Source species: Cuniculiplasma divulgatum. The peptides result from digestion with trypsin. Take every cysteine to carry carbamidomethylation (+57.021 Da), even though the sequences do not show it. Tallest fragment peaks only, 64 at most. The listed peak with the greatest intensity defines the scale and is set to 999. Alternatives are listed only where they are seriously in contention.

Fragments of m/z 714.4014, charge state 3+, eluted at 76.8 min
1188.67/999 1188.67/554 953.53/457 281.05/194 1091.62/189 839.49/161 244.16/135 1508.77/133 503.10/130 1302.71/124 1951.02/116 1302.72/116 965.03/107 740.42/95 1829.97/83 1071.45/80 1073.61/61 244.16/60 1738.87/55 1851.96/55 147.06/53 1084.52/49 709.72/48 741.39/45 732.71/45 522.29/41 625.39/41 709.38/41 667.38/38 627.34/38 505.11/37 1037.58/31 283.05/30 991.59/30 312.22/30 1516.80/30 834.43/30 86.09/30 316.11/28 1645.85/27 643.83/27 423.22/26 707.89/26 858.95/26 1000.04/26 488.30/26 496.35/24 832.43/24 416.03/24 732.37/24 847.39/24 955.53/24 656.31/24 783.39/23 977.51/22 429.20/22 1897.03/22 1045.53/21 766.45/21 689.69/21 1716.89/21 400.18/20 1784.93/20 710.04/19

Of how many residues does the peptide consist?
Residues: 19.

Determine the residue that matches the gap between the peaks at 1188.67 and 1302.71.
The two peaks differ by 114.04; this matches asparagine (N), residue mass 114.04.

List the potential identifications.
LVVIAEDVNPPEVVYFIPK (confident, 99%)

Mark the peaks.
y10 (1188.67) | b9 (953.53) | y9 (1091.62) | b8 (839.49) | y11 (1302.71) | y17 2+ (965.03) | b7 (740.42) | y16 (1829.97) | y9-H2O (1073.61) | y2 (244.16) | internal-PPEVV (522.29) | b6 (625.39) | y5 (667.38) | b3 (312.22) | y13 (1516.80) | y14 (1645.85) | y15 2+ (858.95) | b5 (496.35) | internal-IAED (429.20) | y6 (766.45) | y15 (1716.89) | b16 (1784.93)

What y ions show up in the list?
y2, y5, y6, y9, y10, y11, y13, y14, y15, y16 and y17.

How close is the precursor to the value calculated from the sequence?
The mass error is +0.2 ppm, as the calculated m/z is 714.4013.

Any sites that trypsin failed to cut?
Count: 0.

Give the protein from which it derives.
Large ribosomal subunit protein eL8 (rpl7ae, A0A1N5VGH3), residues 50 to 68.